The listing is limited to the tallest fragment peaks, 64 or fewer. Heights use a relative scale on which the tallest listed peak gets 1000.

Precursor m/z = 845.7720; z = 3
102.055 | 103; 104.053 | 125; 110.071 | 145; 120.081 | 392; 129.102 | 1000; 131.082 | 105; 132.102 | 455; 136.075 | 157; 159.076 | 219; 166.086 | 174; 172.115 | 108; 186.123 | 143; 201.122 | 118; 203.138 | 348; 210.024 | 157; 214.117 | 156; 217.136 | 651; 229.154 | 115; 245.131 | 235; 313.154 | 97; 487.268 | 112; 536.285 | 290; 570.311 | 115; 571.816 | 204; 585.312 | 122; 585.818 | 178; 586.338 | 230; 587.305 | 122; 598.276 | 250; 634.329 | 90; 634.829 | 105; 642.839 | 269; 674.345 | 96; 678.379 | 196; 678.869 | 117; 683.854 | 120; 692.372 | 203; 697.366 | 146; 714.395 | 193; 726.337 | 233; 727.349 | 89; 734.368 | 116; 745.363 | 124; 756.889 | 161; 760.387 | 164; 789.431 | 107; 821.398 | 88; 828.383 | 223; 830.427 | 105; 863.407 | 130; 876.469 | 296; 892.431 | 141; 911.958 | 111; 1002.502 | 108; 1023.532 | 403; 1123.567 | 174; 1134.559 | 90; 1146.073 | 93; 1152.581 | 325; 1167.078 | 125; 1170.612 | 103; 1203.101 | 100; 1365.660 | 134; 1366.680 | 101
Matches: {"MIKNVQKNDVNVEFSEKELSAL": "99%"}
Error: -4.3 ppm
Backbone bonds with an ion: 15 of 21
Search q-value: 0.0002
Species: Homo sapiens
Measured neutral mass: 2534.294 Da
Residues the ladder does not order: M1-I2, K3-N4, K7-D9, E16-K17, E18-L19
Peaks accounted for:
- 102.055: Imm-E
- 104.053: Imm-M
- 120.081: Imm-F
- 131.082: SA-CO internal
- 132.102: y1
- 159.076: SA internal
- 186.123: NV-CO internal
- 201.122: LS internal
- 203.138: y2
- 214.117: NV internal
- 217.136: a2
- 245.131: b2
- 487.268: b4
- 536.285: b9++
- 585.818: b10++
- 586.338: b5
- 634.329: b11-NH3++
- 634.829: b11-NH3++ 13C
- 642.839: b11++
- 674.345: y12-H2O++
- 683.854: b12-NH3++
- 692.372: b12++
- 697.366: b6-NH3
- 714.395: b6
- 756.889: b13++
- 789.431: y7
- 830.427: b14++
- 876.469: y8
- 1002.502: b17++
- 1023.532: y9
- 1123.567: b19++
- 1134.559: y10-H2O
- 1152.581: y10
- 1167.078: b20++
- 1170.612: b10

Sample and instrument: Sampled organism(s): Homo sapiens. Recorded for this sample: material: prefrontal cortex, sarkosyl-insoluble filament extract; clinical group: FTLD-TDP type C; extract: sarkosyl-insoluble, chymotrypsin digest; fraction: 4. The proteins underwent chymotrypsin digestion. Acquisition details: instrument Q Exactive Plus, fragmentation HCD.